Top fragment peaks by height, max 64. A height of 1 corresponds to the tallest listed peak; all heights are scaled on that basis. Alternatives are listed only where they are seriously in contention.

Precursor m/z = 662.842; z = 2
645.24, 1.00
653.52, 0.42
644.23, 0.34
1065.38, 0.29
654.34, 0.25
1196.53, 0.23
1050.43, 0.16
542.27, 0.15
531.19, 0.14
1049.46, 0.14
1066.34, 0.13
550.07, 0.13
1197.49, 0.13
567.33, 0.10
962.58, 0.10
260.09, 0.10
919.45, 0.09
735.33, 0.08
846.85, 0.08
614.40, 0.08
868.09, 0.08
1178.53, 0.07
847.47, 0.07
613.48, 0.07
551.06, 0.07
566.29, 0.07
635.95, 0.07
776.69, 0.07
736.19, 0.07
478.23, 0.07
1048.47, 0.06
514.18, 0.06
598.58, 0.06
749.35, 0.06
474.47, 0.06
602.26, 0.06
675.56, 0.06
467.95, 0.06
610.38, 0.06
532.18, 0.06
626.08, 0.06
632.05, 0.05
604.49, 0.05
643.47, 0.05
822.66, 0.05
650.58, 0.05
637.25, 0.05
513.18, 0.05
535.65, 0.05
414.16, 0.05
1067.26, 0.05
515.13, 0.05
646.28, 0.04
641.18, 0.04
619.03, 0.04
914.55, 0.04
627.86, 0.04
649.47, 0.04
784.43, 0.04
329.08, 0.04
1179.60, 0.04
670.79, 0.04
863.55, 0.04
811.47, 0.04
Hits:
  KFSDASVQSDIK: almost certain
Calculated mass: 1323.6670 Da
Assignments: y2 (260.09), b4 (478.23), b5-H2O (531.19), prec-H2O^2+ (653.52), b7 (735.33), y8 (847.47), y9 (962.58), b10-NH3 (1048.47), y10 (1049.46), b10 (1065.38), b10 isotope (1066.34), y11 (1196.53), y11 isotope (1197.49)

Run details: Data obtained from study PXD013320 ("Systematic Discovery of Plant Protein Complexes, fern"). Sample organism: Ceratopteris richardii. Conditions of this sample: run type: fraction series; material: frond extract; extract: native extract, size exclusion chromatography. Enzyme: trypsin. The instrument in this experiment was Orbitrap Fusion. Fragment tolerance: 0.5 m/z.